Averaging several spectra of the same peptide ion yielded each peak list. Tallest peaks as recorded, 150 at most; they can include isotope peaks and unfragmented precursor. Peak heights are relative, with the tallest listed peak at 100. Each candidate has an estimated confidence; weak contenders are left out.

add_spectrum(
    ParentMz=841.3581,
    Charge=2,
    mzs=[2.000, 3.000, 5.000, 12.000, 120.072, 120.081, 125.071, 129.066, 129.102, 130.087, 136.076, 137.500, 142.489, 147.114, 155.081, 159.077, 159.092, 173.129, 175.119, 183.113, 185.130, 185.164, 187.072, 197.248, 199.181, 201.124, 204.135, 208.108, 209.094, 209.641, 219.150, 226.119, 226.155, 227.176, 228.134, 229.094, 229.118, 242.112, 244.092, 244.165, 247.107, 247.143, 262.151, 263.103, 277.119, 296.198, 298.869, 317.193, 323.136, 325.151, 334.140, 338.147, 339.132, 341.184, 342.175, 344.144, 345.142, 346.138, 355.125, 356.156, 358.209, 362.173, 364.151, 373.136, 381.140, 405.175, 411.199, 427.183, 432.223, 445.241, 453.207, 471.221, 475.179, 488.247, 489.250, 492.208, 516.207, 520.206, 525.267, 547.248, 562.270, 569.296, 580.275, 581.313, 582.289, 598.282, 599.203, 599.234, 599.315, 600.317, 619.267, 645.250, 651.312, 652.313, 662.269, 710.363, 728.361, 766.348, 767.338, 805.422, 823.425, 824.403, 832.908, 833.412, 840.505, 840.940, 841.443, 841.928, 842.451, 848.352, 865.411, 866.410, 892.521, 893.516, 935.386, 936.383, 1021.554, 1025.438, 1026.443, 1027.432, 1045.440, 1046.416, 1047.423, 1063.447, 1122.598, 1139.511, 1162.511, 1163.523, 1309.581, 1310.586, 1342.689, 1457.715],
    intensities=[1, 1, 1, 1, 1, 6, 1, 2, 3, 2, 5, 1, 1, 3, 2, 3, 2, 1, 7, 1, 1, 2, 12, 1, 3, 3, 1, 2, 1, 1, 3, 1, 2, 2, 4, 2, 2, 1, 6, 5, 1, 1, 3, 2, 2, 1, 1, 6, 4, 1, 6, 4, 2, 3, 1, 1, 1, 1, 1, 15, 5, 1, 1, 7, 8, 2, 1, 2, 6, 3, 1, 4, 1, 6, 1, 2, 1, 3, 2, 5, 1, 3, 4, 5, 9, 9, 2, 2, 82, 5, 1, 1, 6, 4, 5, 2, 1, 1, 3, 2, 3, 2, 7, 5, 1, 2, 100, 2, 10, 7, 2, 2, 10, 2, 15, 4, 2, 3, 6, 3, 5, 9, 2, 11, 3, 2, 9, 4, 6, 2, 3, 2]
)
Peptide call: DAGEFVQSWDDDAAR (very strong)
Mods: none; Calculated mass: 1680.7016 Da; Protein's organism: Escherichia coli; Residues the ladder does not order: D1-A2
Fragment annotation: 175.119 = y1 +R | 317.193 = y3 +AA | 432.223 = y4 +D | 547.248 = y5 +D | 662.269 = y6 +D | 848.352 = y7 +W | 935.386 = y8 +S | 1063.447 = y9 +Q | 1162.511 = y10 +V | 1309.581 = y11 +F | 187.072 = b2 +DA | 244.092 = b3 +G | 373.136 = b4 +E | 520.206 = b5 +F | 619.267 = b6 +V | 645.250 = y6-NH3 | 1045.440 = y9-H2O | 1046.416 = y9-NH3 | 355.125 = b4-H2O | 159.077 = a2 | 345.142 = a4 | 492.208 = a5 | 334.140 = GEF internal | 405.175 = AGEF internal | 120.081 = imm F | 159.092 = imm W | 936.383 = y8 M+1 | 1047.423 = y9-NH3 M+1 | 1163.523 = y10 M+1 | 1310.586 = y11 M+1

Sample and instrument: The sample under study is from Escherichia coli. For these spectra the fragmentation method was HCD.